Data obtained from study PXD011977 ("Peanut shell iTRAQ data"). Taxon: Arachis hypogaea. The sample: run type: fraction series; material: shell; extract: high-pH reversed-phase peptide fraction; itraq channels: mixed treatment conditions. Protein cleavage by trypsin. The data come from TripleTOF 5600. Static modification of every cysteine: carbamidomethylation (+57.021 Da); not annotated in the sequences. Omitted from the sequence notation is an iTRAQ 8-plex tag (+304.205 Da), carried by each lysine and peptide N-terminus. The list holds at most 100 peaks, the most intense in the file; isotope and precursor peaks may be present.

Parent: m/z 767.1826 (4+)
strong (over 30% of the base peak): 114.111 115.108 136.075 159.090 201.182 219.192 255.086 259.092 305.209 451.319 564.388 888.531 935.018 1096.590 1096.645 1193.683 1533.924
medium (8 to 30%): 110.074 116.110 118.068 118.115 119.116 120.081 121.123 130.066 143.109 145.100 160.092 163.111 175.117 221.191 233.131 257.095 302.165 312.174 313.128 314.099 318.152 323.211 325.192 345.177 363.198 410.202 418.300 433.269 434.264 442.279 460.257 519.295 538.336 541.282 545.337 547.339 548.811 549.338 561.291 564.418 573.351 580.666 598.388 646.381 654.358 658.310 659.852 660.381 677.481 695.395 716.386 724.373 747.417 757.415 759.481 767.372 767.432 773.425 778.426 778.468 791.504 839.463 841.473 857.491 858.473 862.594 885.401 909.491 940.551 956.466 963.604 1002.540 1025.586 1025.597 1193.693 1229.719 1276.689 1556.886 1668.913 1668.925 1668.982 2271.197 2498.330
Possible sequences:
1. ELVLEHAPPPPAIAEYATANLIK (confident, 99%)
Modified residues: only the fixed ones
Calculated mass: 3064.7422 Da
Explained intensity: 30%
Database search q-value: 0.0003
Peak identities:
mz,ion
451.319,y1
677.481,y3
963.604,y6
547.339,b2
759.481,b4
888.531,b5
1025.597,b6
1096.645,b7
548.811,b7 2+
1193.683,b8
1668.982,b13
935.018,b15 2+
747.417,y11-NH3 2+
460.257,internal PPPPA
136.075,immonium Y
305.209,intact tag
114.111,tag reporter
115.108,tag reporter
116.110,tag reporter
118.115,tag reporter
119.116,tag reporter